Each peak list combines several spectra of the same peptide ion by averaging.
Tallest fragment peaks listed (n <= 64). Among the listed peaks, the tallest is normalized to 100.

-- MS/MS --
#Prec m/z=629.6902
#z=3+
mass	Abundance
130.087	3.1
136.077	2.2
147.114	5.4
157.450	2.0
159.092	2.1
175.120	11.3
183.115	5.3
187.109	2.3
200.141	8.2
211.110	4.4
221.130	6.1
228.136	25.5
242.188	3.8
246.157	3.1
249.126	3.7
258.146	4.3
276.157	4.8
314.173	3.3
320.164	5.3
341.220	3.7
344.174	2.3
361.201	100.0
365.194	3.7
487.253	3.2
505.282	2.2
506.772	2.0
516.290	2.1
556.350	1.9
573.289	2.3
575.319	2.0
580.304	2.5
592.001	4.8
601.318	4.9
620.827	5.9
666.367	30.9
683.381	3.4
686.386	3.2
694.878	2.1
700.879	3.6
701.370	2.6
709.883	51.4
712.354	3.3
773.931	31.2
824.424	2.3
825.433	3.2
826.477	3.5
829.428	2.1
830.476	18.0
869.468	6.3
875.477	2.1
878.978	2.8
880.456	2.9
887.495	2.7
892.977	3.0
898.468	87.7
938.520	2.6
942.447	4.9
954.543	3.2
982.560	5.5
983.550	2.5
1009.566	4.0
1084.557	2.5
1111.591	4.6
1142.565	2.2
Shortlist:
- LNLKSPVFSQNQTVRR: 90%
Molecular formula: C82H139N27O24
Intensity explained: 37%
From protein: RepFIB replication protein A (repB, Q57154)
Position in protein: 229-244
Residues whose order the peaks leave open: P6-R15
Peak labels:
- y1, 175.120
- a2, 200.141
- b2-NH3, 211.110
- b2, 228.136
- b3, 341.220
- y13^3+, 516.290
- b5, 556.350
- y15^3+, 592.001
- y11^2+, 666.367
- y12-H2O^2+, 700.879
- y12-NH3^2+, 701.370
- y12^2+, 709.883
- y13^2+, 773.931
- y14^2+, 830.476
- y15-NH3^2+, 878.978
- y15^2+, 887.495

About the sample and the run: Species of origin: Escherichia coli. The technique used to fragment the peptides was HCD.